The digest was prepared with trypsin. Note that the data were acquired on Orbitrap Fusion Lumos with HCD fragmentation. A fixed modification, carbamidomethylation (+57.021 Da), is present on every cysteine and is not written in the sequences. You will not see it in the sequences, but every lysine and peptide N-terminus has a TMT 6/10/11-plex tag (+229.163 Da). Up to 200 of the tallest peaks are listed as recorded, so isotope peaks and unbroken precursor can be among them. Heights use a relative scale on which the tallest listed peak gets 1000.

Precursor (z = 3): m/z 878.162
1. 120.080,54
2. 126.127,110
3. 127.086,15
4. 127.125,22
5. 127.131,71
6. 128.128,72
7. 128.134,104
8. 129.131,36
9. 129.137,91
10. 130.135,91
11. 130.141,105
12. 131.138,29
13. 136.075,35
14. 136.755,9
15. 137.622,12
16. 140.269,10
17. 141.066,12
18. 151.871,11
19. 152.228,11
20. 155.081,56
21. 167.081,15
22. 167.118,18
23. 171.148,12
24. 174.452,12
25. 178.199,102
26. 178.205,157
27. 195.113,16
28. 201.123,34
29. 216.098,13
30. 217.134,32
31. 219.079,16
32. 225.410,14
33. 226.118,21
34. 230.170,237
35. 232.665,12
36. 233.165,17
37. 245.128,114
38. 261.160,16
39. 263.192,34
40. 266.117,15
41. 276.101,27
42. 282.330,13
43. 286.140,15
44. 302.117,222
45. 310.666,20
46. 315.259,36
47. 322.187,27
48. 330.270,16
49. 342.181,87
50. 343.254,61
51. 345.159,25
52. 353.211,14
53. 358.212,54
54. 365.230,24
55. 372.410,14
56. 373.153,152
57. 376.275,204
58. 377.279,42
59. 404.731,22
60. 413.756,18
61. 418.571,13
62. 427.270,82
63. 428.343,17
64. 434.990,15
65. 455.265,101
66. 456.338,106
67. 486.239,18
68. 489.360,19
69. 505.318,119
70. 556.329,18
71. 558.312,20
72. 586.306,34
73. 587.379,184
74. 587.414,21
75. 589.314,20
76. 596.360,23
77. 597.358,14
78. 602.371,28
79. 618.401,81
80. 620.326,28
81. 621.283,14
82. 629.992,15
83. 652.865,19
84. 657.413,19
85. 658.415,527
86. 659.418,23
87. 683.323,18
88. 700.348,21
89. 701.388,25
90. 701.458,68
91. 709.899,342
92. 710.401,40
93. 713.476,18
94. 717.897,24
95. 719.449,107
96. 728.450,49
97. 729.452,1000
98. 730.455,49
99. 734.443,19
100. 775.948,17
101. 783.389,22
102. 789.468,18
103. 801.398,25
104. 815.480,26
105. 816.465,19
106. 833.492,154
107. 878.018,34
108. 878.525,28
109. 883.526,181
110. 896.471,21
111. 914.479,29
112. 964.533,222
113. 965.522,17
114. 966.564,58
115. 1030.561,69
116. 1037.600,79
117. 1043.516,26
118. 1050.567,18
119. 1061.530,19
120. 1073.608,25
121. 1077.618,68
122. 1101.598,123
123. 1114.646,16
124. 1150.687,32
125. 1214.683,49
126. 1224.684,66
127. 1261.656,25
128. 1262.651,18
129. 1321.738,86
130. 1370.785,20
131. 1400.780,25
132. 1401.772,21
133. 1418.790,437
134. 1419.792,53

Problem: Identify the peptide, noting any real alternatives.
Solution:
#1 ILMAAPGM(ox)AIPPFIMNTLEK: 0.99

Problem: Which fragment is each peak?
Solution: 729.452 (b5), 658.415 (b4), 1418.790 (y10), 709.899 (y10 2+), 230.170 (tag ion), 302.117 (int. PGM(ox)), 964.533 (y6), 376.275 (y1), 587.379 (b3), 883.526 (b7), 833.492 (y5), 373.153 (int. APGM(ox)), 1101.598 (b9), 505.318 (y2), 245.128 (int. PF), 126.127 (reporter ion), 719.449 (y4), 456.338 (b2), 130.141 (reporter ion), 128.134 (reporter ion), 455.265 (int. IPPF), 129.137 (reporter ion), 130.135 (reporter ion), 342.181 (int. PPF), 1321.738 (y9), 618.401 (y3), 1037.600 (b9-CH4SO), 128.128 (reporter ion), 127.131 (reporter ion), 1030.561 (b8), 1077.618 (y7), 701.458 (a5), 1224.684 (y8), 343.254 (b1), 966.564 (b8-CH4SO), 155.081 (int. PG), 120.080 (immonium F), 358.212 (int. PFI), 1419.792 (y10 iso1), 1214.683 (b10), 730.455 (b5 iso1), 377.279 (y1 iso1), 710.401 (y10 2+ iso1), 315.259 (a1), 129.131 (reporter ion), 586.306 (int. PPFIM), 217.134 (int. PF-CO), 1150.687 (b10-CH4SO), 131.138 (reporter ion), 276.101 (int. GM(ox)A), 815.480 (y5-H2O), 701.388 (y10-NH3 2+), 1400.780 (y10-H2O), 1073.608 (a9), 659.418 (b4 iso1), 127.125 (reporter ion), 226.118 (int. APG), 1401.772 (y10-H2O iso1), 700.348 (int. PPFIMN), 652.865 (y9-NH3 2+), 816.465 (y5-NH3), 167.118 (int. PP-CO), 486.239 (int. PGM(ox)AI), 428.343 (a2), 233.165 (int. FI-CO), 219.079 (int. M(ox)A), 195.113 (int. PP), 261.160 (int. FI), 127.086 (int. PG-CO), 216.098 (int. NT)

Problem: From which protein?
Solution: Sideroflexin-1 (Sfxn1, Q99JR1), residues 234 to 253.

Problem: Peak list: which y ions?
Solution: y1, y2, y3, y4, y5, y6, y7, y8, y9 and y10.

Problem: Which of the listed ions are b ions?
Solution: b1, b2, b3, b4, b5, b7, b8, b9 and b10.